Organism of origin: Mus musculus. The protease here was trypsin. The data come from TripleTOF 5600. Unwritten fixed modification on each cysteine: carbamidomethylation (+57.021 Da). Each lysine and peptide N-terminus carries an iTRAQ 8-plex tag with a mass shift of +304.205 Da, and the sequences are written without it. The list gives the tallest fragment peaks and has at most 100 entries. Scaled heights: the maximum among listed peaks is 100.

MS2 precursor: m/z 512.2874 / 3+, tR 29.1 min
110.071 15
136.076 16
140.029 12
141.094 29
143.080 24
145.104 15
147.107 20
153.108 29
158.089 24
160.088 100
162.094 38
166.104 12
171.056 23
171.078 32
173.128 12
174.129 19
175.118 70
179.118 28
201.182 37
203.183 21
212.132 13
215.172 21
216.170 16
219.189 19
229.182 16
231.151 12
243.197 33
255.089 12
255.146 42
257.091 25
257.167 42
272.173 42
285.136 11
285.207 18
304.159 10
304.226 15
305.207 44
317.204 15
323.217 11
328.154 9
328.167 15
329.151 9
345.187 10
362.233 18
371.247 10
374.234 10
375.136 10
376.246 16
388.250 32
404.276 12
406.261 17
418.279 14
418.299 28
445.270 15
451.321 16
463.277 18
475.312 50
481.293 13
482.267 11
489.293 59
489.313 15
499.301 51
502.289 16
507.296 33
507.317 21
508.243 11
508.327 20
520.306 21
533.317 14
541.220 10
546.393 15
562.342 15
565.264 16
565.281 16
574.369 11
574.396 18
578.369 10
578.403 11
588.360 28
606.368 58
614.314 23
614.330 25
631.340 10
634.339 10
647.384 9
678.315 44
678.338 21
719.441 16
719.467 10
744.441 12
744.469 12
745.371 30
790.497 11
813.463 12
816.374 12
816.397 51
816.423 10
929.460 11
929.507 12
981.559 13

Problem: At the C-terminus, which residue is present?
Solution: R (arginine).

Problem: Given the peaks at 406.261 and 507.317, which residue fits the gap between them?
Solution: Difference 101.056, in line with threonine (T) (residue mass 101.048).

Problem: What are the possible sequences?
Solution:
* TTVLAMDQVPR - 99%

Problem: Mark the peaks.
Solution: y1 = 175.118, b2-H2O = 489.293, b3 = 606.368, y7 = 816.397, y4 = 499.301, y2 = 272.173, y2-NH3 = 255.146, y6 = 745.371, b3-H2O = 588.360, y5 = 614.330, b2 = 507.317, b1 = 406.261, y4-H2O = 481.293, y4-NH3 = 482.267, b5 = 790.497, y3 = 371.247, internal MDQ = 375.136, b4 = 719.467